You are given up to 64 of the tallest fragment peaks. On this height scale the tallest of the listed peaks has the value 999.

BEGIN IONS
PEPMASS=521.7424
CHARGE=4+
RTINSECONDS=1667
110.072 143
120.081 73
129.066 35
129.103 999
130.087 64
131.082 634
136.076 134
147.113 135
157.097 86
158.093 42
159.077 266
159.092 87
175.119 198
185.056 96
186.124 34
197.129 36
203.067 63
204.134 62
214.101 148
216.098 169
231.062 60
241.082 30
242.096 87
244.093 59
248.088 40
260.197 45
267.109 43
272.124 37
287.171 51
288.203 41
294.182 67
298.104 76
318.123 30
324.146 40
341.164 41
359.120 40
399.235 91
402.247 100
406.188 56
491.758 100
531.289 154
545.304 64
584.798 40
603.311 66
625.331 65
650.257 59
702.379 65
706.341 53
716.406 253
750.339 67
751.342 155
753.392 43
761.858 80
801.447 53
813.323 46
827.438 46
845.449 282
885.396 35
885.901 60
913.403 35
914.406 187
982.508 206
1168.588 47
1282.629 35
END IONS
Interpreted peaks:
- 175.119: y1 +R
- 288.203: y2 +I
- 402.247: y3 +N
- 531.289: y4 +E
- 716.406: y6 +GK
- 845.449: y7 +E
- 982.508: y8 +H
- 491.758: y8²⁺
- 1168.588: y9 +W
- 584.798: y9²⁺
- 1282.629: y10 +N
- 706.341: y11²⁺ +E
- 885.396: y14²⁺ +DDQ
- 159.077: b2 +SA
- 216.098: b3 +G
- 158.093: y1-NH3
- 827.438: y7-H2O
- 761.858: y12-NH3²⁺
- 131.082: a2
- 129.066: int. AG
- 129.103: int. GV-CO
- 157.097: int. GV
- 186.124: int. GK
- 203.067: int. DD-CO
- 231.062: int. DD
- 244.093: int. DQ
- 267.109: int. HE
- 272.124: int. GVD
- 324.146: int. WH
- 359.120: int. DDQ
- 110.072: H immonium
- 159.092: W immonium
- 885.901: y14²⁺ M+1
First choice: SAGVDDQENWHEGKENIR
How sure: firm
PTMs: none | Theoretical neutral mass: 2082.9355 Da | Mass error: +2.4 ppm | Share of listed intensity explained: 67% | Protein match: Cytosol aminopeptidase (Lap3, Q9CPY7) | Protein positions: 105-122
Probably co-isolated: RLEPEQYEDAC(+57.02)R, 3+, precursor 522.57. Ions: b3 399.235, y3 406.188, b5 625.331, y5 650.257, b6 753.392, y6 813.323

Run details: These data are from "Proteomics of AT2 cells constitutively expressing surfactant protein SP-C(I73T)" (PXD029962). Sample species: Mus musculus. AT2 cells isolated, proteins extracted by MPLEx, reduced, alkylated, trypsin digested, C18 desalted; nanoLC (70 cm C18) on Q Exactive HF-X, data-dependent HCD, label-free. Recorded for this sample: strain: C57BL/6J; material: isolated lung alveolar type 2 cells; genotype: Sftpc I73T knock-in with Emc3 deletion in AT2 cells (I73T/CreERT;Emc3 flox/flox). Protein digestion was performed with trypsin. Fragmentation used: HCD.